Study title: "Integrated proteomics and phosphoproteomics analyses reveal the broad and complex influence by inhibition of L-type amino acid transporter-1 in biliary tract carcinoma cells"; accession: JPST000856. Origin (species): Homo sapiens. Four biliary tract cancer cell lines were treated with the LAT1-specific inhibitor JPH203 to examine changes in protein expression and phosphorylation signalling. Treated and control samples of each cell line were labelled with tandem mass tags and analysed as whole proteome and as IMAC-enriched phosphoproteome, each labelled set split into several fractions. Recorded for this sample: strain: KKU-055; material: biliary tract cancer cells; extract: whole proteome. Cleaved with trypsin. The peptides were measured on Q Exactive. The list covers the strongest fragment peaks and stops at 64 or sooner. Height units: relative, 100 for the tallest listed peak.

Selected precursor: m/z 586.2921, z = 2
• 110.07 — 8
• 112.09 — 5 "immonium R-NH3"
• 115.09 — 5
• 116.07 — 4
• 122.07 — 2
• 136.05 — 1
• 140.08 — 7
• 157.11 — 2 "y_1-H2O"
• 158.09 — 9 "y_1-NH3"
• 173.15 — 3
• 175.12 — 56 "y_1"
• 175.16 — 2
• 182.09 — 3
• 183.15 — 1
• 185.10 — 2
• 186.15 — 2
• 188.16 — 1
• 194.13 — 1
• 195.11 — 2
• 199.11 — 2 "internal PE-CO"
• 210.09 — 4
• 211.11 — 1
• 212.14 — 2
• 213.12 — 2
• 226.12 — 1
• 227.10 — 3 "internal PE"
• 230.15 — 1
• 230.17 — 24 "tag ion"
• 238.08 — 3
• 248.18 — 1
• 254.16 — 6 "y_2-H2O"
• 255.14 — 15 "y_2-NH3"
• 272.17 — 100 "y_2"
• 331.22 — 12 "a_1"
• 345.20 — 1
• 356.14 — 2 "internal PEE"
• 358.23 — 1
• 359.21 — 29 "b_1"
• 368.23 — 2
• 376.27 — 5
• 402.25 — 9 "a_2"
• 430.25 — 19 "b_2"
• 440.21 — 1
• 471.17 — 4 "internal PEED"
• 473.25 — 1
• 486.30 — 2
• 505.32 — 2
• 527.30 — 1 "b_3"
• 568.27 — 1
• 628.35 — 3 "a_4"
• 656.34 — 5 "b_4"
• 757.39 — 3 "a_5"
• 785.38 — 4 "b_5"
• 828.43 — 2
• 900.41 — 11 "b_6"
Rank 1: [+229.1629]-EAPEEDPR (99%)
Modified residues: a TMT 6/10/11-plex tag on the N-terminus | Chemical formula: C46[13C]4H79N12[15N]O19 | Cleavages seen: 7 of 7 | Protein: RNA-binding protein 12B (RBM12B, Q8IXT5) | Position in protein: 853-860 | Taxon: Homo sapiens | Order taken from the database: none